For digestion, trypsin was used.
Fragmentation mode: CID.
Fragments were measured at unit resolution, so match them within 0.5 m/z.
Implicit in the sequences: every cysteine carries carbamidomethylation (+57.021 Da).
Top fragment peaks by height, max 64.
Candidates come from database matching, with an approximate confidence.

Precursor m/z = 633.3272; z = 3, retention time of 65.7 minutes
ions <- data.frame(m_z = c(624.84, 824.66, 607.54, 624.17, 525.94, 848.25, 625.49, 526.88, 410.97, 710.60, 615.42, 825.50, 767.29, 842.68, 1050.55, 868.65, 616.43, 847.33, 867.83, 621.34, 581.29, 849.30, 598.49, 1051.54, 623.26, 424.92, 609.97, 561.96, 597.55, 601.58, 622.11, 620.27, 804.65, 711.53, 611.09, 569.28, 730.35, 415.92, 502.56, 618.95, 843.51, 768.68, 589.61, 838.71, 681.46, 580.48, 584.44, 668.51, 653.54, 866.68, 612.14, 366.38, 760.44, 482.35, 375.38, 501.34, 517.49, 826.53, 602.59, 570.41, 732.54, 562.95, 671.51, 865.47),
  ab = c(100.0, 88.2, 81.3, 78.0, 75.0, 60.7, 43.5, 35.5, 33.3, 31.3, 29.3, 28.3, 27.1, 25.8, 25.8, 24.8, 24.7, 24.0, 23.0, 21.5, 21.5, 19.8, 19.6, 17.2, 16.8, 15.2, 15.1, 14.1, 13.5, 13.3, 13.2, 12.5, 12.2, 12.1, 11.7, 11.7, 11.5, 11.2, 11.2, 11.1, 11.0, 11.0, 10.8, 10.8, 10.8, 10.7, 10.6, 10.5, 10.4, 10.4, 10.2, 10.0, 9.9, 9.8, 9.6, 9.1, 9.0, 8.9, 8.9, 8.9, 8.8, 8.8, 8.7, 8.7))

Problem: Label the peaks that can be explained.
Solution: y7+ at 767.29, y10+ +PEG at 1050.55, y10++ at 525.94, y12++ +RV at 653.54, y13++ +N at 710.60, y15++ +DL at 824.66, b7+ at 848.25, b7++ at 424.92, b11++ at 609.97, b7+ isotope at 849.30, y10+ isotope at 1051.54

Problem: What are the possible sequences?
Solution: YSDLNRVPEGSYTVVAK 99%

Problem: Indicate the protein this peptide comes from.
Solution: MD-2-related lipid-recognition domain-containing protein (A0A8W8MVA8), residues 206 to 222.

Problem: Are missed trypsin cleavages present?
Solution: Yes: after R6 (1 in all).

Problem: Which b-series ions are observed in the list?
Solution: b7 and b11.